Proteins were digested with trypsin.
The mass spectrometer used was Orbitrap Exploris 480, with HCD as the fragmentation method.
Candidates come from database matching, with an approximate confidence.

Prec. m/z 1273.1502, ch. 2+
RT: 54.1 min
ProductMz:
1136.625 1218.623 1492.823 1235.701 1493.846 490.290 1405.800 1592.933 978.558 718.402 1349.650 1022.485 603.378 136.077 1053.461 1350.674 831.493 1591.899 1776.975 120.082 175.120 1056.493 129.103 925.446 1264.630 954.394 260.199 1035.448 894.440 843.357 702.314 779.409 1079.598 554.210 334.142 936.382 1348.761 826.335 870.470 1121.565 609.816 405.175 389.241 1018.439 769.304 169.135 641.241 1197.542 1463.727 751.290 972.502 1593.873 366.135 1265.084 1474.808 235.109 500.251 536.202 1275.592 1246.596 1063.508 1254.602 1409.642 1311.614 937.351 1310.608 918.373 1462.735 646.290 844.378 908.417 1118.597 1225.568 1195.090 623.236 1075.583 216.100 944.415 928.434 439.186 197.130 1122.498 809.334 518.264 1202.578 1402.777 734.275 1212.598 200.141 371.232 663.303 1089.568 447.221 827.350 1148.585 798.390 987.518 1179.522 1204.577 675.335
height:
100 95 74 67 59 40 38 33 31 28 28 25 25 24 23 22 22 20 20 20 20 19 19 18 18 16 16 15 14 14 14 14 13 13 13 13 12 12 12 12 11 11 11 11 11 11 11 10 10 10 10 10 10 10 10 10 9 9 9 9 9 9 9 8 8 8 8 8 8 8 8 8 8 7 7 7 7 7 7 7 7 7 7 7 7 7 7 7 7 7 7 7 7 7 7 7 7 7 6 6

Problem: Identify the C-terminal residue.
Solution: Residue: lysine (K).

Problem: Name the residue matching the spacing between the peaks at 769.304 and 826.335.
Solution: The gap comes to 57.031. The residue that fits is glycine (G), residue mass 57.021.

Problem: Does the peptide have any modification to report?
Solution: No modifications to list.

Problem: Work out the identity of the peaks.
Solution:
- 260.199: y2 +LK
- 389.241: y3 +E
- 490.290: y4 +T
- 603.378: y5 +I
- 718.402: y6 +D
- 831.493: y7 +L
- 978.558: y8 +F
- 1079.598: y9 +T
- 1136.625: y10 +G
- 1235.701: y11 +V
- 1348.761: y12 +I
- 1405.800: y13 +G
- 1492.823: y14 +S
- 1591.899: y15 +V
- 1776.975: y17 +GQ
- 439.186: b4
- 554.210: b5 +D
- 641.241: b6 +S
- 769.304: b7 +Q
- 826.335: b8 +G
- 954.394: b9 +Q
- 1053.461: b10 +V
- 1310.608: b13 +SGI
- 1409.642: b14 +V
- 129.103: y1-H2O
- 371.232: y3-H2O
- 1118.597: y10-H2O
- 1474.808: y14-H2O
- 987.518: y19-H2O++
- 334.142: b3-H2O
- 536.202: b5-H2O
- 623.236: b6-H2O
- 751.290: b7-H2O
- 936.382: b9-H2O
- 937.351: b9-NH3
- 1035.448: b10-H2O
- 1122.498: b11-H2O
- 1264.630: precursor-NH3++
- 216.100: internal-SQ
- 120.082: Imm-F
- 136.077: Imm-Y
- 1311.614: b13 iso1

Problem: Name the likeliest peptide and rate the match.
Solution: STYSDSQGQVSGIVGTFLDITELK, probability 99%

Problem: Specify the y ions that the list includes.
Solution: y2, y3, y4, y5, y6, y7, y8, y9, y10, y11, y12, y13, y14, y15 and y17.

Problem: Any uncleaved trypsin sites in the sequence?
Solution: No site was missed.

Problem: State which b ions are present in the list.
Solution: b4, b5, b6, b7, b8, b9, b10, b13 and b14.

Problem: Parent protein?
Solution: Response regulator/sensory box/GGDEF domain/EAL domain protein (DVU_0408, Q72F10, Nitratidesulfovibrio vulgaris), residues 260 to 283.